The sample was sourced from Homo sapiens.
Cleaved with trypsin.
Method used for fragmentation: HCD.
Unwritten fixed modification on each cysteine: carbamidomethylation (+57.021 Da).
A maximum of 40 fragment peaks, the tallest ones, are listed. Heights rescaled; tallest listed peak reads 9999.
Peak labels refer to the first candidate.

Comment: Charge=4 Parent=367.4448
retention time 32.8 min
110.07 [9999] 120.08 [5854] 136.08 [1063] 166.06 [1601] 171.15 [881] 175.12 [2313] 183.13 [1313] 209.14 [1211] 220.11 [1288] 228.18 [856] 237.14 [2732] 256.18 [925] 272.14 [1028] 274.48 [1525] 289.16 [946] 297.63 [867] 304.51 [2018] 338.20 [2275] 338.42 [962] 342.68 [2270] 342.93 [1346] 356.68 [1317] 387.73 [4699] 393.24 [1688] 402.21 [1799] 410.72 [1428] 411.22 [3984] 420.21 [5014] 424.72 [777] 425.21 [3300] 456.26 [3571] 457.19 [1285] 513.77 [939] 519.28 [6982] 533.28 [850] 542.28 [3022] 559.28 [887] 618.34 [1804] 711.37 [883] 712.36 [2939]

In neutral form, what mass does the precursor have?
Neutral mass: 1465.750 Da; formula: (m/z − 1.00728) × 4.

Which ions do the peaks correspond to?
* 175.12 = y1 +R
* 338.20 = y5^2
* 387.73 = y6^2 +V
* 456.26 = y7^2 +H
* 304.51 = y7^3
* 513.77 = y8^2 +N(+0.98)
* 542.28 = y9^2 +G
* 342.68 = y11^4 +HF
* 237.14 = b2 +VH
* 559.28 = y4-NH3
* 209.14 = a2
* 457.19 = int HFGN(+0.98)
* 110.07 = imm(H)
* 120.08 = imm(F)
* 342.93 = y11^4+i

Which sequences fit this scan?
VHFGN(+0.98)HVVMNRR
Probability: 99%